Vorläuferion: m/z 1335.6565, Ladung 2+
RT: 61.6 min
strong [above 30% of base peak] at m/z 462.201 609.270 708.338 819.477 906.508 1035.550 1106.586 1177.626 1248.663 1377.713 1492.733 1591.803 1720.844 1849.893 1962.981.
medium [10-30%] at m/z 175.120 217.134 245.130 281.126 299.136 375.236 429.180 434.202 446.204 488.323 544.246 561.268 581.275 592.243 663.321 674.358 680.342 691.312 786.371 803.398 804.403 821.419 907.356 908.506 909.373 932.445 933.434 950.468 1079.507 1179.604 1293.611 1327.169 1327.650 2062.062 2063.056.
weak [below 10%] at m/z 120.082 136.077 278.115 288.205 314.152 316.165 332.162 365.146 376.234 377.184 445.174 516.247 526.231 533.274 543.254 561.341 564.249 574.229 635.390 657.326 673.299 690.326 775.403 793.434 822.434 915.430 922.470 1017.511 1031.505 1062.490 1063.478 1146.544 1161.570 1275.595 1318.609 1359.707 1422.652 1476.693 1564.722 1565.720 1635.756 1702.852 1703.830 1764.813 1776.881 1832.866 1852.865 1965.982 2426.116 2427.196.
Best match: FPSNYVLEEVDEAAAESPSFLSLR (99%)
Modifications: none
Formula: C120H180N28O41
Precursor error: +4.6 ppm
Intensity explained: 81%
Bonds covered: 21 of 23
Protein: Cytoplasmic protein NCK2 (NCK2, O43639)
Organism: Homo sapiens
Measured neutral mass: 2669.298 Da
Stretches of unproven order: F1-P2, P18-S19
Fragment ions:
y_8+: 906.508
y_11+: 1177.626
y_10+: 1106.586
y_7+: 819.477
y_14+: 1492.733
y_9+: 1035.550
y_18+: 1962.981
y_17+: 1849.893
y_15+: 1591.803
y_12+: 1248.663
y_16+: 1720.844
y_13+: 1377.713
int. PSNY: 462.201
b_6+: 708.338
b_5+: 609.270
int. PSNYV: 561.268
y_3+: 375.236
a_5+: 581.275
int. PSN: 299.136
a_6+: 680.342
y_19+ isotope: 2063.056
b_6-NH3+: 691.312
b_7+: 821.419
y_1+: 175.120
b_9+: 1079.507
y_4+: 488.323
b_4+: 446.204
b_8+: 950.468
b_11+: 1293.611
b_7-NH3+: 804.403
b_8-H2O+: 932.445
b_5-NH3+: 592.243
y_19+: 2062.062
a_2+: 217.134
int. PSNYVL: 674.358
b_8-NH3+: 933.434
b_4-NH3+: 429.180
int. PSN-H2O: 281.126
b_2+: 245.130
y_16-H2O+: 1702.852
b_6-H2O+: 690.326
b_12+: 1422.652
y_5+: 635.390
imm Y: 136.077
b_3+: 332.162
imm F: 120.082
int. NY: 278.115
int. NYV: 377.184
y_2+: 288.205
b_9-NH3+: 1062.490
y_13-H2O+: 1359.707
b_16+: 1764.813
y_17-NH3+: 1832.866
int. SNY: 365.146
y_21-NH3++: 1161.570
b_3-H2O+: 314.152
y_16-NH3+: 1703.830
b_14+: 1564.722
b_11-H2O+: 1275.595
b_15+: 1635.756
a_8+: 922.470

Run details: Organism: Homo sapiens. Peptide fragmentation: HCD.